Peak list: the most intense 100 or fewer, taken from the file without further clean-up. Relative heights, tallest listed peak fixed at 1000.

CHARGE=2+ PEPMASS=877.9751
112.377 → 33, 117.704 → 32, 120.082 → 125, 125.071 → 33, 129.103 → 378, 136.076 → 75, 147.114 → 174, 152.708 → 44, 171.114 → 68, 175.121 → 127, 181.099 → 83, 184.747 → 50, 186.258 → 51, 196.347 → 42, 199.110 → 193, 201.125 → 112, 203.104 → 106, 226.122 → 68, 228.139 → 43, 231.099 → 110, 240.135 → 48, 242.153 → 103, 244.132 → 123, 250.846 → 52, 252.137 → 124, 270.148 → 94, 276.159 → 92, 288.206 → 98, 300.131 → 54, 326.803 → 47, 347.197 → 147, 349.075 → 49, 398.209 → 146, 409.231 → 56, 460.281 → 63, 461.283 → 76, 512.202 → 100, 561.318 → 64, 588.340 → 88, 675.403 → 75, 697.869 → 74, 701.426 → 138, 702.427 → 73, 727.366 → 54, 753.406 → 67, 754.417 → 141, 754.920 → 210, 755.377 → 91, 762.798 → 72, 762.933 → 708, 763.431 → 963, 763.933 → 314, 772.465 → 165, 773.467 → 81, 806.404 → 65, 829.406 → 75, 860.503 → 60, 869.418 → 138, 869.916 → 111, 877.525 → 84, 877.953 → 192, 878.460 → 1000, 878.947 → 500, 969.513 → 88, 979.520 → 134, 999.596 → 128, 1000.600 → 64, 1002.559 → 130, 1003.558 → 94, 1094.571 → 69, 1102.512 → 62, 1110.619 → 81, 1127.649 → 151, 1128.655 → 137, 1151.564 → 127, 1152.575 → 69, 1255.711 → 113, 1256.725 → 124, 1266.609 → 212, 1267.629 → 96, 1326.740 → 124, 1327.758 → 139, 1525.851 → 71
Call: TEPTAQQNLALQLAEK (prob. 0.99)
Chemical formula: C75H127N21O27 | Precursor mass error: +8.3 ppm | Cleavages seen: 12 of 15 | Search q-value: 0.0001 | Residues whose order the peaks leave open: T1-E2, P3-T4, N8-L9
Peak annotations: 147.114 y1, 276.159 y2, 347.197 y3, 460.281 y4, 588.340 y5, 701.426 y6, 772.465 y7, 999.596 y9, 1127.649 y10, 1255.711 y11, 1326.740 y12, 762.933 y14++, 231.099 b2, 129.103 y1-H2O, 1110.619 y10-NH3, 754.417 y14-NH3++, 203.104 a2, 252.137 internal PTA-H2O, 270.148 internal PTA, 398.209 internal PTAQ, 702.427 y6 M+1, 754.920 y14-NH3++ M+1, 763.431 y14++ M+1, 763.933 y14++ M+2, 773.467 y7 M+1, 1000.600 y9 M+1, 1128.655 y10 M+1

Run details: The material is from Homo sapiens. Sample details: strain: A375; material: cell lysate; treatment: RNA pulldown bait PURPL RNA; extract: RNA pulldown, in-gel trypsin digest. Protein digestion was performed with trypsin. Mass spectrometer Orbitrap Fusion, fragmentation HCD.